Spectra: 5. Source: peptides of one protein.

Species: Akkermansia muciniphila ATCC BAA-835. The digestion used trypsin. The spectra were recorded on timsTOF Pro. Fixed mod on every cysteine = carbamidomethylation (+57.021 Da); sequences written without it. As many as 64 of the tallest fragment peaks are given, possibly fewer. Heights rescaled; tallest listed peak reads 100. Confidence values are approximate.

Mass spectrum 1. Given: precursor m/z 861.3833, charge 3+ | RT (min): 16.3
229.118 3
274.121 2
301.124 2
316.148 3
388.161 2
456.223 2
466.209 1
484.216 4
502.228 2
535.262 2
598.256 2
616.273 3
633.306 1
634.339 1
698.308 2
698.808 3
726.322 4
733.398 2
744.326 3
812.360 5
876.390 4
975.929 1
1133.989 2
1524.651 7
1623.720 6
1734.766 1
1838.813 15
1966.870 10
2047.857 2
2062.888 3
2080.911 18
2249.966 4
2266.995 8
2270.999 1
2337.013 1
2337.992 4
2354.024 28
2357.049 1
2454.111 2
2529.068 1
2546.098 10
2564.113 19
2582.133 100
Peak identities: y4+ (535.262), y5+ (634.339), y6+ (733.398), y11++ (698.308), y12+ (1524.651), y13+ (1623.720), y13++ (812.360), y14++ (876.390), y15+ (1838.813), y16+ (1966.870), y17+ (2080.911), y18+ (2266.995), y18++ (1133.989), y19+ (2354.024), b2+ (229.118), b3+ (316.148), b4+ (502.228), b5+ (616.273), b6+ (744.326), b17+ (2047.857), y14-NH3+ (1734.766), y17-H2O+ (2062.888), y18-NH3+ (2249.966), y19-NH3+ (2337.013), b4-H2O+ (484.216), b5-H2O+ (598.256), b6-H2O+ (726.322), precursor+ (2582.133), int(LC) (274.121), int(SWN) (388.161), y11++ 13C (698.808)
Top candidate: EVSWNQSQVEDCSHYVVLCSR, 0.99

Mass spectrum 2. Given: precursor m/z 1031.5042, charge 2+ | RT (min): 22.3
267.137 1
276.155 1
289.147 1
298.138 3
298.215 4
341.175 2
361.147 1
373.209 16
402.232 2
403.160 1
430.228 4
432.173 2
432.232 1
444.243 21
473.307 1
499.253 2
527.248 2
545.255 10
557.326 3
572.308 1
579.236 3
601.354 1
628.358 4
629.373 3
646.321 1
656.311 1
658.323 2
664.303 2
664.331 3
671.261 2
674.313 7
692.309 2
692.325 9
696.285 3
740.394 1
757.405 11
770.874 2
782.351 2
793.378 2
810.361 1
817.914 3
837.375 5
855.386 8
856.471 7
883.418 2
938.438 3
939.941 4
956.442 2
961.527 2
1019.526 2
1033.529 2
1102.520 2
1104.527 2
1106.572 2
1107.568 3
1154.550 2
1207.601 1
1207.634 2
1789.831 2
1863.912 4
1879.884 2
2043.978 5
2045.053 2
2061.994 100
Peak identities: y2+ (276.155), y3+ (373.209), y4+ (444.243), y5+ (557.326), y6+ (628.358), y7+ (757.405), y8+ (856.471), y9+ (1019.526), y10+ (1106.572), y11+ (1207.634), b5+ (430.228), b6+ (545.255), b7+ (692.325), b8+ (855.386), b9+ (956.442), b6-H2O+ (527.248), b7-H2O+ (674.313), b8-H2O+ (837.375), b9-H2O+ (938.438), a5+ (402.232), a7+ (664.331), precursor+ (2061.994), int(APE) (298.138), y10+ 13C (1107.568)
Top candidate: LASSADFYTSYVEALAPEK, 0.99

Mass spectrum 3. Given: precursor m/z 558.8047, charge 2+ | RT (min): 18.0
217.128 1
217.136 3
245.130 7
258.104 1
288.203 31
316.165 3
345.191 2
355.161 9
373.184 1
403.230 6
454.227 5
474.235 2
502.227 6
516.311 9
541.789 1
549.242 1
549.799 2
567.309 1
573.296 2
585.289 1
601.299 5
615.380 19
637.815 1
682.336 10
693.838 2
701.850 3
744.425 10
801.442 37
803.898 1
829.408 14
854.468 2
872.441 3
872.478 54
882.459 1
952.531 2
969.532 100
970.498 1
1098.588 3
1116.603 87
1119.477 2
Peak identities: y2+ (288.203), y3+ (403.230), y4+ (516.311), y5+ (615.380), y6+ (744.425), y7+ (801.442), y8+ (872.478), y9+ (969.532), b2+ (245.130), b3+ (316.165), b4+ (373.184), b5+ (502.227), b6+ (601.299), b8+ (829.408), y8-H2O+ (854.468), a2+ (217.136), a4+ (345.191), a5+ (474.235), precursor-H2O++ (549.799), precursor+ (1116.603), int(PAGE) (355.161), int(PAGEV) (454.227), int(PAGEVI) (567.309)
Top candidate: FPAGEVIDIR, 0.99

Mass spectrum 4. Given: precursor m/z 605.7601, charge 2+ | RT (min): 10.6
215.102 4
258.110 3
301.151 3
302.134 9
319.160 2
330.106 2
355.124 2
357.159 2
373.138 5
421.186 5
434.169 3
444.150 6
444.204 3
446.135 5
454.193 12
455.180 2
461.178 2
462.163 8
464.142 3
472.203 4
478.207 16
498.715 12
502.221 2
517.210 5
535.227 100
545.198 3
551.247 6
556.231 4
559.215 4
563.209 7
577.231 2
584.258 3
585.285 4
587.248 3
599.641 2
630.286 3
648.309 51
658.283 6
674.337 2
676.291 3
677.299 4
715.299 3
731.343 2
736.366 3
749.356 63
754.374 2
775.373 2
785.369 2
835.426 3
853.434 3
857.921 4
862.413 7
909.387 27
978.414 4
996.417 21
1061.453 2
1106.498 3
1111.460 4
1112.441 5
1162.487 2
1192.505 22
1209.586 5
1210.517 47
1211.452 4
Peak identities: y3+ (421.186), y4+ (478.207), y5+ (535.227), y6+ (648.309), y7+ (749.356), y8+ (909.387), y9+ (996.417), y9++ (498.715), y10+ (1111.460), y10++ (556.231), b2+ (215.102), b3+ (302.134), b4+ (462.163), b5+ (563.209), b6+ (676.291), y4-NH3+ (461.178), y5-H2O+ (517.210), y7-H2O+ (731.343), y9-H2O+ (978.414), b4-H2O+ (444.150), b5-H2O+ (545.198), b6-H2O+ (658.283), b7-H2O+ (715.299), a4+ (434.169), precursor+ (1210.517), int(DSCT) (464.142)
Top candidate: VDSCTIGGMDR, 0.99

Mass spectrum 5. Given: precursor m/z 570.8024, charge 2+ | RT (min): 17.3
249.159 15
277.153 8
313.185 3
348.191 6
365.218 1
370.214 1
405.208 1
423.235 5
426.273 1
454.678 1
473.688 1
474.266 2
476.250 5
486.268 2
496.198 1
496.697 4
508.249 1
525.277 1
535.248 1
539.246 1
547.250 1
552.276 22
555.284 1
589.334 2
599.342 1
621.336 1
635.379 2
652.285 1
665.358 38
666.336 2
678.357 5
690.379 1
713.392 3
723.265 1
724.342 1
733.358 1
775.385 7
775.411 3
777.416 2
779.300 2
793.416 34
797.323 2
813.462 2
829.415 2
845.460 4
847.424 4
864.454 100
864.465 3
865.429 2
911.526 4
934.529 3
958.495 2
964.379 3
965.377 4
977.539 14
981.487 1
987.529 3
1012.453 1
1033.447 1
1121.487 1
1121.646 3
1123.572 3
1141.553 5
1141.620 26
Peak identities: y3+ (423.235), y4+ (552.276), y5+ (665.358), y6+ (793.416), y7+ (864.454), y8+ (977.539), b2+ (277.153), b3+ (348.191), b4+ (476.250), b5+ (589.334), y4-NH3+ (535.248), y6-H2O+ (775.411), b7-H2O+ (847.424), a2+ (249.159), int(LAQ) (313.185), int(LAQI) (426.273)
Top candidate: YLAQIEFTR, 0.99

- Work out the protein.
  Nitroreductase (Amuc_2137, B2UPR8).

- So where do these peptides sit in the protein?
  EVSWNQSQVEDCSHYVVLCSR (67-87), YLAQIEFTR (98-106), LASSADFYTSYVEALAPEK (113-131), VDSCTIGGMDR (156-166), FPAGEVIDIR (205-214).

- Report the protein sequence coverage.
  33% coverage, from 70 of 215 residues.